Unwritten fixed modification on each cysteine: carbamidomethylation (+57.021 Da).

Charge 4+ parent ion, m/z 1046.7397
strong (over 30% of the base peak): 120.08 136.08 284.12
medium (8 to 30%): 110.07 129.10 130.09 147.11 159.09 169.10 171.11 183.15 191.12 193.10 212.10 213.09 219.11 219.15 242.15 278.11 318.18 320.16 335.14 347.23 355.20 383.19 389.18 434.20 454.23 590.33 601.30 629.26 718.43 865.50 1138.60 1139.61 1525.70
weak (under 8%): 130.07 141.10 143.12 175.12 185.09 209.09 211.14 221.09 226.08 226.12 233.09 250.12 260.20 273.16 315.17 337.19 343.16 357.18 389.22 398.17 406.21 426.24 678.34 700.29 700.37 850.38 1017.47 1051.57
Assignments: 147.11 is y1, 260.20 is y2, 347.23 is y3, 590.33 is y5, 718.43 is y6, 865.50 is y7, 1051.57 is y8, 1138.60 is y9, 1525.70 is y26++, 1017.47 is y26+++, 320.16 is b3, 434.20 is b4, 130.09 is y1-NH3, 629.26 is b6-NH3, 700.29 is b7-NH3, 129.10 is a2, 406.21 is a4, 143.12 is int AV-CO, 171.11 is int AV, 183.15 is int PI-CO, 185.09 is int PD-CO, 191.12 is int AF-CO, 193.10 is int GY-CO, 211.14 is int PI, 212.10 is int NP, 213.09 is int PD, 219.11 is int AF, 221.09 is int GY, 242.15 is int AVA, 250.12 is int YN-CO, 278.11 is int YN, 284.12 is int PDA, 318.18 is int VAF, 335.14 is int GYN, 355.20 is int PISG, 357.18 is int DAVA, 383.19 is int PDAV, 389.22 is int AVAF, 398.17 is int NPDA, 454.23 is int PDAVA, 601.30 is int PDAVAF, 678.34 is int PISGWH, 110.07 is imm(H), 120.08 is imm(F), 136.08 is imm(Y), 159.09 is imm(W), 1139.61 is y9 isotope
Rank 1: VGYNPDAVAFVPISGWHGDNMIEESNNMSWFKGWSIK at M+1, probability 25%; VGYN[Deamidated]PDAVAFVPISGWHGDNMIEESNNMSWFKGWSIK, probability 15%; VGYNPDAVAFVPISGWHGDN[Deamidated]MIEESNNMSWFKGWSIK, probability 10%; VGYNPDAVAFVPISGWHGDNMIEESNN[Deamidated]MSWFKGWSIK, probability 10%
Neutral mass: 4182.930 Da (M+1 peak)

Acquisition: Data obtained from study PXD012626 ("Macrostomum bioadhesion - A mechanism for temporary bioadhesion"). The sample was sourced from Macrostomum lignano. The proteins underwent trypsin digestion. MS instrument: Q Exactive | fragmentation: HCD.